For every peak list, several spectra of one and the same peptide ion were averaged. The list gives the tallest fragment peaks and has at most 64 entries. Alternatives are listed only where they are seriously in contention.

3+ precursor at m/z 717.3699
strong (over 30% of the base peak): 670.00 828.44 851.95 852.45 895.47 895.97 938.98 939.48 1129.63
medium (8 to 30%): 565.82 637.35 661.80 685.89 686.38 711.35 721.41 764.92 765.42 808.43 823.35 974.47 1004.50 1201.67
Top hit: AAMSSSSSAVAAPIEHFVLFK
Est. probability: 90%
Chemical formula: C97H152N24O29S | Theoretical neutral mass: 2149.0878 Da | Matched intensity: 74% | Cleavages seen: 9 of 20 | Order not fixed by the main ion series: V10-A12, P13-K21
Fragment ions: 670.00 (y19+++), 685.89 (y12++), 686.38 (y12++ M+1), 721.41 (y13++), 764.92 (y14++), 808.43 (y15++), 851.95 (y16++), 852.45 (y16++ M+1), 895.47 (y17++), 895.97 (y17++ M+1), 938.98 (y18++), 939.48 (y18++ M+1), 1004.50 (y19++), 1129.63 (y9)

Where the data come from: Species of origin: Zea mays. Acquired with CID fragmentation.